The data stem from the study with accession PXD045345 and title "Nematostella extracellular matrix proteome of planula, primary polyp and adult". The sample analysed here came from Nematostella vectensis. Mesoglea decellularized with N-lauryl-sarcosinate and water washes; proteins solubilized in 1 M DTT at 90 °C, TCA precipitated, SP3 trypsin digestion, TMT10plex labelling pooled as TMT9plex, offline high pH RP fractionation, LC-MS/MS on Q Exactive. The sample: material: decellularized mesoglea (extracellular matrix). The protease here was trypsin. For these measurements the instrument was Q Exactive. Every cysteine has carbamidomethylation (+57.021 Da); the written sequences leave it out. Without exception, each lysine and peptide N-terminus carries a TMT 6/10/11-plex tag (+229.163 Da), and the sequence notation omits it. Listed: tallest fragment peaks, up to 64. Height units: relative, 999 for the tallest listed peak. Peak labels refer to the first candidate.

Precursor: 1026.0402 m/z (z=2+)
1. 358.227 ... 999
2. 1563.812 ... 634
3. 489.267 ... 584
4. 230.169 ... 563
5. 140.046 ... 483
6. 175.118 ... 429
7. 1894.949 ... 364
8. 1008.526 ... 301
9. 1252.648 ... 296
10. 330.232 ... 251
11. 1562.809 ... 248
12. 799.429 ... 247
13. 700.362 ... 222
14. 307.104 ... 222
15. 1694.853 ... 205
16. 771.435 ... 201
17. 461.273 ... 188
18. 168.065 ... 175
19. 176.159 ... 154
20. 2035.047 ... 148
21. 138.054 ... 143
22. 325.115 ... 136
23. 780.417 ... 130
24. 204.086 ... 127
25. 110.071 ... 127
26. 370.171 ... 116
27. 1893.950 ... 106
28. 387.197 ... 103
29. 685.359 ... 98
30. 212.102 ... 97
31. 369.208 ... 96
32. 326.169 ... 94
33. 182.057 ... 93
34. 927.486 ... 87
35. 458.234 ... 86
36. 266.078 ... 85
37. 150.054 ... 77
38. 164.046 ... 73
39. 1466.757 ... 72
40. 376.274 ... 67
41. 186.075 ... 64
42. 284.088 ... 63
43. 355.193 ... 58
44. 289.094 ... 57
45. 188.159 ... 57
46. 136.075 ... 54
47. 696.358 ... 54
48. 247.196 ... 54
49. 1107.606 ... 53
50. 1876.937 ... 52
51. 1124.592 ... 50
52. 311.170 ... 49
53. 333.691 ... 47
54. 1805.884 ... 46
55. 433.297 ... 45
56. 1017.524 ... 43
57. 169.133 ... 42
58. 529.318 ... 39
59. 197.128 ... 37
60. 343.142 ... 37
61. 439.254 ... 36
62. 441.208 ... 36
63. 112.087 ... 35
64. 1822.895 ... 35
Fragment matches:
112.087 → R-17 immonium
169.133 → internal VP-28
175.118 → y1
197.128 → internal VP
212.102 → internal PN
230.169 → tag ion
311.170 → internal PNV
326.169 → internal PVE
330.232 → a1
343.142 → internal MPN
358.227 → b1
370.171 → y3-17
387.197 → y3
439.254 → internal PVEI
441.208 → y4-17
458.234 → y4
461.273 → a2
489.267 → b2
685.359 → y6
696.358 → internal PVEIEQ
700.362 → b4
771.435 → a5
799.429 → b5
927.486 → y8
1017.524 → parent-17^2
1124.592 → b8
1252.648 → y11
1562.809 → y14
Plausible peptides:
1) QMPNVPVEIEQVAPDR: almost certain, 99%
Theoretical neutral mass: 2050.0720 Da; Error: -3.0 ppm; Share of listed intensity explained: 53%; Cleavages seen: 9 of 15; Source protein: VWFA domain-containing protein (NEMVEDRAFT_v1g207953, A7S7E3); Protein positions: 4202-4217; Order not shown by the fragments: P3-N4, P6-E8, I9-E10, Q11-V12, P14-D15